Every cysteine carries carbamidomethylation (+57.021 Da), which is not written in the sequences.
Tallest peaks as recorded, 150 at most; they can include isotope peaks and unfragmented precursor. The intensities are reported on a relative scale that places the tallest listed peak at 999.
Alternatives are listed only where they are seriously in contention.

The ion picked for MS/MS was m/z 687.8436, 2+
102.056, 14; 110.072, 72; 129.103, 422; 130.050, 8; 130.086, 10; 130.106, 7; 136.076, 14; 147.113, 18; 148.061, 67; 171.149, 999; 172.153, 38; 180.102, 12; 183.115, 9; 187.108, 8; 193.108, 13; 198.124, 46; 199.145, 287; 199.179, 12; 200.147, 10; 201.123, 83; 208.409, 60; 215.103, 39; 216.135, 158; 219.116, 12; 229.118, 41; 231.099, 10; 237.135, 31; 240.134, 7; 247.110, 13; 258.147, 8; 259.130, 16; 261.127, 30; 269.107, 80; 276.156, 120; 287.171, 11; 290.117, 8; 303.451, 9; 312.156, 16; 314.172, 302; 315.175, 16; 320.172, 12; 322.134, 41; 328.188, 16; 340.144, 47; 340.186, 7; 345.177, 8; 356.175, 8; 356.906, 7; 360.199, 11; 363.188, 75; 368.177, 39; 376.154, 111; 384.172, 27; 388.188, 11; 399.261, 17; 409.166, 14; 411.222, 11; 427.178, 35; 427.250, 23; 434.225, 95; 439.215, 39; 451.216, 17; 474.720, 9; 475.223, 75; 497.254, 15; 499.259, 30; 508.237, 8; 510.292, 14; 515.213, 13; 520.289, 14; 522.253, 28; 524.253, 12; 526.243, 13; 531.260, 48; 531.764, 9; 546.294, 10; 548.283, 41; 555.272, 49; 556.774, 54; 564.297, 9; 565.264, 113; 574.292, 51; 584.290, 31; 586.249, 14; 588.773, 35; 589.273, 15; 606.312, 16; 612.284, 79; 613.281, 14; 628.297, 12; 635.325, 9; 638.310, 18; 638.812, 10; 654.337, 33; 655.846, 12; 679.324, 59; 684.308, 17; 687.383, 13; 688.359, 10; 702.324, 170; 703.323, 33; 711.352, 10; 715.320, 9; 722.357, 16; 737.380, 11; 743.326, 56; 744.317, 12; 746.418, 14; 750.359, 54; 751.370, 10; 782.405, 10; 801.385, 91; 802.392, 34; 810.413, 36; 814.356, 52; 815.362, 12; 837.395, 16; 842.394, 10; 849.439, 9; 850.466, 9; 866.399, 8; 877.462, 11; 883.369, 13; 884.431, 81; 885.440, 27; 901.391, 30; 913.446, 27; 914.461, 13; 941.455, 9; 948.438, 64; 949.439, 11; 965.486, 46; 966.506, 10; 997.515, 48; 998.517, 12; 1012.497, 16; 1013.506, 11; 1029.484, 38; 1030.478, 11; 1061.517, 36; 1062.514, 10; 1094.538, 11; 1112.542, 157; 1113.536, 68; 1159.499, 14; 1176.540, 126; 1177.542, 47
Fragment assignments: no ion series assigned
Suggested sequence: unidentified

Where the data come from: Species: Felis catus. Conditions of this sample: material: brain tissue; health: healthy. The peptides come from proteins digested with trypsin. The fragmentation method was HCD, and the measurements were made on Q Exactive HF.